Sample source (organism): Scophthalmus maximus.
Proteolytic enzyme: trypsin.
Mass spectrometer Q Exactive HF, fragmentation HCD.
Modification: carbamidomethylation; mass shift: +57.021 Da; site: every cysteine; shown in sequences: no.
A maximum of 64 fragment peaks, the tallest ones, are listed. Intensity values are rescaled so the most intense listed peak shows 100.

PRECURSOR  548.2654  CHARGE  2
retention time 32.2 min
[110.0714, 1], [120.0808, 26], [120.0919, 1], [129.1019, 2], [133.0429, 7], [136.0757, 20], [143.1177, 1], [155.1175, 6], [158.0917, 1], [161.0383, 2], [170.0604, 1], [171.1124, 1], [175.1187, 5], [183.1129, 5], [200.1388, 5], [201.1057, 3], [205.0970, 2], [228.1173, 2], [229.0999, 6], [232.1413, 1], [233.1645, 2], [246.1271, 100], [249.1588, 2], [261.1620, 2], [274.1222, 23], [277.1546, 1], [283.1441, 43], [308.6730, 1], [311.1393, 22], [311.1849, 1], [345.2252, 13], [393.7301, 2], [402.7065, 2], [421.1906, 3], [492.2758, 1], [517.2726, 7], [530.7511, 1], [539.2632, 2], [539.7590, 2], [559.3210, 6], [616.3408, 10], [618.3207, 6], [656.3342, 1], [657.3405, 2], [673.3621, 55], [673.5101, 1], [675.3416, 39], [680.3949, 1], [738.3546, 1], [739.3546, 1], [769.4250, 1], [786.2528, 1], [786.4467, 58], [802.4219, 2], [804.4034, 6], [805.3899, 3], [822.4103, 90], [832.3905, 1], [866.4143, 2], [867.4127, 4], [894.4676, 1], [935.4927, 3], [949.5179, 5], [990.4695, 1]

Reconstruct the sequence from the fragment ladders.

The neutral mass of the precursor (m/z 548.2654, 2+) is 1094.516 Da.

In the y series, reading runs from the C-terminus and begins at water plus a proton (19.018):
y1 175.1187: +156.1009 = R
y2 232.1413: +57.0226 = G
y3 345.2252: +113.0839 = L/I
y5 517.2726: +172.0474 = maybe D + G; order not shown
y6 618.3207: +101.0481 = T
y7 675.3416: +57.0209 = G
y8 822.4103: +147.0687 = F
y9 935.4927: +113.0824 = L/I
How far from the last y ion to MH+? 160.03 = C(+57.02)

Series: b; read from: N-terminus; start: a proton (1.007):
b2 274.1222: +273.1149 = maybe C(+57.02) + L/I, or S + W; order not shown
b3 421.1906: +147.0684 = F

These steps get as far as CLFGT[gap 172.0474]LGR, leaving the gaps open. L = Leu or Ile.

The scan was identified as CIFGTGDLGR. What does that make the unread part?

- GD: calculated 172.048, observed 172.0474
Peptide mass: 1094.518 Da (calculated).

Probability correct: 0.99
Assignments: 120.08 -> imm. F, 133.04 -> a1, 143.12 -> int. LG-CO, 158.09 -> y1-NH3, 171.11 -> int. LG, 175.12 -> y1, 205.10 -> int. FG, 232.14 -> y2, 233.16 -> int. IF-CO, 246.13 -> a2, 261.16 -> int. IF, 274.12 -> b2, 345.23 -> y3, 402.71 -> y8-H2O²⁺, 421.19 -> b3, 517.27 -> y5, 539.26 -> precursor-H2O²⁺, 618.32 -> y6, 675.34 -> y7, 804.40 -> y8-H2O, 805.39 -> y8-NH3, 822.41 -> y8, 935.49 -> y9